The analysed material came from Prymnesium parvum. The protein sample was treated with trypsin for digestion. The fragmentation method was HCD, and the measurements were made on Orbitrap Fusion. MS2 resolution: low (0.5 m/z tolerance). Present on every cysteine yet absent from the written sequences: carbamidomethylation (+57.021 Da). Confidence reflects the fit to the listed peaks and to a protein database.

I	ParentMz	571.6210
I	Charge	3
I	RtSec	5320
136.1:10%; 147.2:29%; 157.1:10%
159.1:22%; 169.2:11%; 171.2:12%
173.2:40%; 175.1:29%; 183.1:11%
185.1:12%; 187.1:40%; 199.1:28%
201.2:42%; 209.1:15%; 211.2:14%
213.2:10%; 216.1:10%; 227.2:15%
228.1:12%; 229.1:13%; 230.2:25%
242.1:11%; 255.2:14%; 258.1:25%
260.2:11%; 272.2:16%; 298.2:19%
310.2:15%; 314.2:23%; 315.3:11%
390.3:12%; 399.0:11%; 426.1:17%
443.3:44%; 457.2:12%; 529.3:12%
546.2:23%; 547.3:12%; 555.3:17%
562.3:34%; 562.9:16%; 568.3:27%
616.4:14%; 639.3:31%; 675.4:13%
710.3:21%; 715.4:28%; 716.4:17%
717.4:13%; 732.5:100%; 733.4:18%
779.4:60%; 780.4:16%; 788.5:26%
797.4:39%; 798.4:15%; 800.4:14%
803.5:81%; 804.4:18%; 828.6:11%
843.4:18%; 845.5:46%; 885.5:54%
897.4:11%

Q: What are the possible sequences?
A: HAMLDAASIAGLNCLR
Estimated confidence: 0.99
Not ruled out: n/a

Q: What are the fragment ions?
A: 175.1 y1+, 209.1 b2+, 227.2 b4++, 562.3 y4+, 568.3 b5+, 639.3 b6+, 675.4 y5+, 710.3 b7+, 715.4 y6-NH3+, 716.4 y6-NH3+ iso1, 732.5 y6+, 733.4 y6+ iso1, 779.4 b8-H2O+ or y15-H2O++, 788.5 y15++, 797.4 b8+, 798.4 b8+ iso1, 803.5 y7+, 804.4 y7+ iso1

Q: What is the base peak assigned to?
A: The signal at m/z 732.5 is annotated y6+: the last 6 residues (GLNCLR), charge 1+.

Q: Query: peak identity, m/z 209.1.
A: The peak at m/z 209.1 is b2+: the first 2 residues (HA), charge 1+.

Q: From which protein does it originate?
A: Heat shock protein 70 (AB1Y20_014530, A0AB34IAS9), residues 155 to 170.